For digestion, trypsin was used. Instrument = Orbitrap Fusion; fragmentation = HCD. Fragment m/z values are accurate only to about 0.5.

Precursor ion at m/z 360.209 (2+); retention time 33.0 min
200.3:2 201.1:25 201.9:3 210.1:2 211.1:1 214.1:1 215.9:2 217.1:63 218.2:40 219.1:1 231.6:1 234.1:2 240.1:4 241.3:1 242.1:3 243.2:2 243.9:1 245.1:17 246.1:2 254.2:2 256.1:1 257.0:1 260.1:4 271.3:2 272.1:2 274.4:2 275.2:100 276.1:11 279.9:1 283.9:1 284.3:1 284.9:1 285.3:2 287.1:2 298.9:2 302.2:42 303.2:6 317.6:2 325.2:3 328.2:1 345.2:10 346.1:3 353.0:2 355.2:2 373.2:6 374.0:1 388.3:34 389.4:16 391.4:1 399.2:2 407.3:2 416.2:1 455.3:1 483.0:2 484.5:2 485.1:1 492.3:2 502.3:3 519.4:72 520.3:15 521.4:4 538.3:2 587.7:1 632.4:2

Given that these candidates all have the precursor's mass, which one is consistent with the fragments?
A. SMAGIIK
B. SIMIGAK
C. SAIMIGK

B: SIMIGAK. b and y ions matched in the spectrum: 5 for A, 8 for B and 3 for C.

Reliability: secure
Fragment assignments:
218.2	y2
275.2	y3
388.3	y4
519.4	y5
260.1	y5 2+
201.1	b2
520.3	y5 isotope